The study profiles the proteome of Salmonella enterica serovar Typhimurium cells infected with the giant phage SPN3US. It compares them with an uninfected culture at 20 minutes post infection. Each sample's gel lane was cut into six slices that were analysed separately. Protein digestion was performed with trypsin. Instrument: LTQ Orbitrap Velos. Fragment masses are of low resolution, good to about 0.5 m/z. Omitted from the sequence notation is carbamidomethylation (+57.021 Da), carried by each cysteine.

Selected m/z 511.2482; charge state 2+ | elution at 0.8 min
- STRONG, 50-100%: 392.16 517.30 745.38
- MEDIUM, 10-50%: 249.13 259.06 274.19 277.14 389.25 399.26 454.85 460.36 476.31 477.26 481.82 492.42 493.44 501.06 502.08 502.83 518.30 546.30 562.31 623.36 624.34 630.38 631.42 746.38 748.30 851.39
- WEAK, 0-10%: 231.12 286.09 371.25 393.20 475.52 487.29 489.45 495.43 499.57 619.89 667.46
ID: [+42.0106]-AYDLGADVR
Match confidence: good
Alternative assignments: none found
Chemical formula: C44H68N12O16
Mass error: -5.7 ppm
Explained intensity: 69%
Cleavages seen: 7 of 8
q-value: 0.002
Observed mass: 1020.482 Da
Order taken from the database: V8-R9
Annotation:
  274.19 y2
  389.25 y3
  460.36 y4
  517.30 y5
  630.38 y6
  745.38 y7
  454.85 y8^2
  277.14 b2
  392.16 b3
  562.31 b5
  748.30 b7
  371.25 y3-H2O
  487.29 b4-H2O
  249.13 a2
  477.26 a4
  259.06 b2-H2O or y5^2
  502.08 precursor-H2O^2
  393.20 b3 iso1
  518.30 y5 iso1
  631.42 y6 iso1
  746.38 y7 iso1